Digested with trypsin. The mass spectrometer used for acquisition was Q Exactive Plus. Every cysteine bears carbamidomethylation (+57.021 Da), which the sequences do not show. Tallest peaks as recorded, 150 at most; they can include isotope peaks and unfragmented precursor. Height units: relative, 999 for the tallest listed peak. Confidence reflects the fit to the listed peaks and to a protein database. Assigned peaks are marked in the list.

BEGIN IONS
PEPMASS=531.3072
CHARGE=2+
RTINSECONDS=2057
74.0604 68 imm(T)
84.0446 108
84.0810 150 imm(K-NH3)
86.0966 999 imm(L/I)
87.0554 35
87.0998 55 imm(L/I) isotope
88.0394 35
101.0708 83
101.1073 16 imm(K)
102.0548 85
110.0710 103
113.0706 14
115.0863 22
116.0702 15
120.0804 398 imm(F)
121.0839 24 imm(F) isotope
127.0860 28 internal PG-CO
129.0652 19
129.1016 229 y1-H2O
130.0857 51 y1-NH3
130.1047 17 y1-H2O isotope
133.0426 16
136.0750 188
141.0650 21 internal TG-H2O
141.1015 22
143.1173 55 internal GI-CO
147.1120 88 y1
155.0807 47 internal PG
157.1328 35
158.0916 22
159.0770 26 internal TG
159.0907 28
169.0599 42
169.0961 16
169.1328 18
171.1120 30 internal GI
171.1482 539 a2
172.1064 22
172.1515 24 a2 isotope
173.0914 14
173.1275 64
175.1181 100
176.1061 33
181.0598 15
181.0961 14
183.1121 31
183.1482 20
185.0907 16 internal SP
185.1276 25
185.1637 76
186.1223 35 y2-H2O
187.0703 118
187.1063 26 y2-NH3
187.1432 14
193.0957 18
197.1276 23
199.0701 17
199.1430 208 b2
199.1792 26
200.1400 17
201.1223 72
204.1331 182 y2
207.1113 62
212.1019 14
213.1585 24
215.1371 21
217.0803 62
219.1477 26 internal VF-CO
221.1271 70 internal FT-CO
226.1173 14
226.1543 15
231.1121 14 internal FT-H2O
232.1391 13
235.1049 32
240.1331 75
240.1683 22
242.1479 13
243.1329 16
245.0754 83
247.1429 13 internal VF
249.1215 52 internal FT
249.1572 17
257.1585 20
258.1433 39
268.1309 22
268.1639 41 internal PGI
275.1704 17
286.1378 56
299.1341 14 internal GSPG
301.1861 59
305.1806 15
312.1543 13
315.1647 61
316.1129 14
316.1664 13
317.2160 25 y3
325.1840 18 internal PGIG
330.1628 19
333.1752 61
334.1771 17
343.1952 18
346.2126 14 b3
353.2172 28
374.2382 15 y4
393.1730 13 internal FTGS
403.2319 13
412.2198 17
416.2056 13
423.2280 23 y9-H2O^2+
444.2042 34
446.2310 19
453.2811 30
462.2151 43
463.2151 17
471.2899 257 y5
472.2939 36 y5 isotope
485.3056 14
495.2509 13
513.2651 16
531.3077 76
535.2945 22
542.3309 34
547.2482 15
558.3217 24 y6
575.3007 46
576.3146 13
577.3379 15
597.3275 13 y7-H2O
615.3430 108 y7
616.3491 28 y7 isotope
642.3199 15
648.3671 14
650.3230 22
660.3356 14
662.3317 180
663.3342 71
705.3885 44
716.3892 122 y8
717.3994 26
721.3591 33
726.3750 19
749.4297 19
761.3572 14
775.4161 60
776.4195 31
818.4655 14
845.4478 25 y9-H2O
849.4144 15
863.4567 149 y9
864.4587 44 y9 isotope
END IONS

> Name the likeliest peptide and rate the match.
VVFTGSPGIGK (0.90)

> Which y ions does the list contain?
y1, y2, y3, y4, y5, y6, y7, y8 and y9.

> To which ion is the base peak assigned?
Peak at m/z 86.0966, assigned imm(L/I): the immonium ion of leucine or isoleucine.

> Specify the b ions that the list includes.
b2 and b3.

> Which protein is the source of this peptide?
Aldehyde dehydrogenase (PHATRDRAFT_20445, B7FZZ1), residues 210 to 220.